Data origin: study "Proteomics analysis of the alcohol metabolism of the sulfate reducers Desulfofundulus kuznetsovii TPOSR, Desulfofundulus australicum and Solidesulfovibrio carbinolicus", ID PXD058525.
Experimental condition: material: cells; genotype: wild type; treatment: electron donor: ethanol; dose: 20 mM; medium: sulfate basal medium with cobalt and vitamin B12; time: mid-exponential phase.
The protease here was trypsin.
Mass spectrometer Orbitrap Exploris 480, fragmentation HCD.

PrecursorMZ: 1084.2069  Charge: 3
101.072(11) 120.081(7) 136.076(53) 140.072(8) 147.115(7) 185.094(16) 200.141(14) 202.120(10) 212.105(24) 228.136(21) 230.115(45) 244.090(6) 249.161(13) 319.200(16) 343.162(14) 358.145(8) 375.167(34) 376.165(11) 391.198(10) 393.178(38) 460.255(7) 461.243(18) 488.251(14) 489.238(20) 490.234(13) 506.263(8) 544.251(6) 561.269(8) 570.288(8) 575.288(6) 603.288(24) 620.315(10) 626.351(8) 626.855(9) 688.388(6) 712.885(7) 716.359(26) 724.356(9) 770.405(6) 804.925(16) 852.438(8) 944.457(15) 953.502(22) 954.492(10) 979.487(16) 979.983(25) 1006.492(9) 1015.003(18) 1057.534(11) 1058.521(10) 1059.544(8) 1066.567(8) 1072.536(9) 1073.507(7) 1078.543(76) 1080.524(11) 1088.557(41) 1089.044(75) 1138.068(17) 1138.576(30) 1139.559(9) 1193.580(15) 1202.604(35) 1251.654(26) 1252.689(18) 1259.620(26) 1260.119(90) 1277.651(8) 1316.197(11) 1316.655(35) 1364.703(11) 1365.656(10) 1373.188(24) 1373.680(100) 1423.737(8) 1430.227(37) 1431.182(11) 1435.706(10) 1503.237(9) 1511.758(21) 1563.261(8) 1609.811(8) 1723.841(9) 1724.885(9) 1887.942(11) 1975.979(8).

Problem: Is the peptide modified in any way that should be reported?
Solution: No, nothing to report.

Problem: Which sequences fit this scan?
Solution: QTYINIDQVFAAYDANGDGKITKEEFTAK
P(correct): 0.99
Runners-up: none

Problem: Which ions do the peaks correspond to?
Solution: prec-NH3+++ = 1078.543 | imm Y = 136.076 | b2 = 230.115 | y20++ = 1088.557 | b3 = 393.178 | b3-H2O = 375.167 | y21++ iso1 = 1138.576 | b6-NH3 = 716.359 | y23++ = 1259.620 | y18++ iso1 = 979.983 | b5-NH3 = 603.288 | b2-H2O = 212.105 | y25++ = 1373.188 | y8 = 953.502 | int IN = 228.136 | b4-NH3 = 489.238 | y19++ = 1015.003 | y21++ = 1138.068 | y18++ = 979.487 | y3 = 319.200 | y15++ = 804.925 | y22-NH3++ = 1193.580 | int NID = 343.162 | y2-H2O = 200.141 | b4-H2O = 488.251 | int DQVF = 490.234 | b9-H2O = 1057.534 | a1 = 101.072 | b12 = 1364.703 | b5 = 620.315 | int YIN = 391.198 | a2 = 202.120 | b9-NH3 = 1058.521 | y19-NH3++ = 1006.492 | y16 = 1723.841 | y11++ iso1 = 626.855 | y6 = 724.356 | y7 = 852.438 | b4 = 506.263 | y11++ = 626.351 | y13 = 1423.737 | y9 = 1066.567 | imm F = 120.081 | y1 = 147.115

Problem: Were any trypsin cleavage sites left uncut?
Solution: Missed sites: 2, after K20 and K23.

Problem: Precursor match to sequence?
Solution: The calculated m/z is 1084.2016, so the error is +4.9 ppm.

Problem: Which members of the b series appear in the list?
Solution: b2, b3, b4, b5 and b12.

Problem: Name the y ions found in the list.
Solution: y1, y3, y6, y7, y8, y9, y11, y13, y15, y16, y18, y19, y20, y21, y23 and y25.